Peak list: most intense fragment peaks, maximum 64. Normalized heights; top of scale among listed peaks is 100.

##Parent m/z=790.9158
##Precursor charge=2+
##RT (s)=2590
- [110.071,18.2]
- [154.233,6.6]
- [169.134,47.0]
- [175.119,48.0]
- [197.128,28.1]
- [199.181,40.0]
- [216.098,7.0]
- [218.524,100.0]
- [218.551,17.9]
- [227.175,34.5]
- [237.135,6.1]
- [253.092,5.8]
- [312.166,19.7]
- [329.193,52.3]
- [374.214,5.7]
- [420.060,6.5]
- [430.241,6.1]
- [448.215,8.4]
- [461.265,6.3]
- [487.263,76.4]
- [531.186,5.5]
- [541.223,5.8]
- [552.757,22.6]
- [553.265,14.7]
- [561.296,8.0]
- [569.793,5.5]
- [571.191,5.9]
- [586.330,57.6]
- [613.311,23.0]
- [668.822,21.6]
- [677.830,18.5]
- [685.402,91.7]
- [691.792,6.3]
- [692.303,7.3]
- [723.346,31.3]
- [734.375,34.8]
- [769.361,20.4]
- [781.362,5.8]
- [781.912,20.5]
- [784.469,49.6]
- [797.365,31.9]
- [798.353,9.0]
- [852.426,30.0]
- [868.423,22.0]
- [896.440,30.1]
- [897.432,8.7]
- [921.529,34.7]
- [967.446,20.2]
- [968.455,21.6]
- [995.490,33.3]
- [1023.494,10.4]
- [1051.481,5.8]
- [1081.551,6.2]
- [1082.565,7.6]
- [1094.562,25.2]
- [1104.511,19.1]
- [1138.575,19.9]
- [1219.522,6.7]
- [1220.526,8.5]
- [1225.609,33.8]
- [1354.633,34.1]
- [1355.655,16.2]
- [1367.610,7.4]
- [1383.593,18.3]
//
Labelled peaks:
685.402 → y7
487.263 → y5
586.330 → y6
329.193 → y3
784.469 → y8
175.119 → y1
199.181 → a2
734.375 → y14++
921.529 → y9
227.175 → b2
1354.633 → y13
1225.609 → y12
995.490 → b9
797.365 → b7
896.440 → b8
1094.562 → b10
613.311 → y12++
668.822 → y13-H2O++
781.912 → precursor-H2O++
769.361 → a7
1138.575 → y11
312.166 → y3-NH3
677.830 → y13++
110.071 → immonium H
461.265 → y9++
1081.551 → y10
237.135 → int. HV
430.241 → y4
569.793 → y11++
Ranked matches:
#1 ILESGC(cam)HVVVGTPGR [99%]
Elemental formula: C67H113N21O21S
Precursor mass error: +1.9 ppm
Bonds covered: 13 of 14
Neutral mass: 1579.817 Da
Order taken from the database: P13-G14

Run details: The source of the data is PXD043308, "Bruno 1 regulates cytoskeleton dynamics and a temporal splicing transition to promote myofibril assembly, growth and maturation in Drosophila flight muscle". Sampled organism(s): Drosophila melanogaster. Experimental condition: material: flight muscle. Proteins were proteolysed with trypsin. Peptides were fragmented with HCD and the spectra were recorded on Q Exactive HF.